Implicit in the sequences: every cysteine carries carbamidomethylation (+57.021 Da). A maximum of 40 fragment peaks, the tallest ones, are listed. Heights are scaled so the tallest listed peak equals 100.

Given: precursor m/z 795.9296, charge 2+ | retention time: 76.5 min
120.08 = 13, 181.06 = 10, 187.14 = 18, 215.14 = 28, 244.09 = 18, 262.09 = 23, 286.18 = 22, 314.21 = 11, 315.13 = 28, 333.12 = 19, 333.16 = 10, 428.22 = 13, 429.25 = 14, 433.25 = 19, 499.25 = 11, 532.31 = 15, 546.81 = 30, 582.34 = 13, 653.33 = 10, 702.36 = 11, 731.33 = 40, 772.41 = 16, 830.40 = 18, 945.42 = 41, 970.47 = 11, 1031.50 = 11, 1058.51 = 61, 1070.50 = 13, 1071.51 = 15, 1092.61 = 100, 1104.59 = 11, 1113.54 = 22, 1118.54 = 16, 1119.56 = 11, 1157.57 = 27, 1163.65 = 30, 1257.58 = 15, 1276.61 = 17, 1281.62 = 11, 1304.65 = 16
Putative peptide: NEALAPPLLDADPVR [0.90]
Mods: none
Monoisotopic mass: 1589.8413 Da
Intensity explained: 28%
Backbone bonds with an ion: 4 of 14
Observed mass: 1589.845 Da
Residues whose order the peaks leave open: N1-E2, P6-R15
Identified fragments: 1092.61 -> y10, 1163.65 -> y11, 546.81 -> y10^2+, 315.13 -> b3, 244.09 -> b2, 428.22 -> b4, 499.25 -> b5

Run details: For digestion, trypsin was used. Precursors were fragmented using HCD; instrument: Orbitrap Fusion Lumos.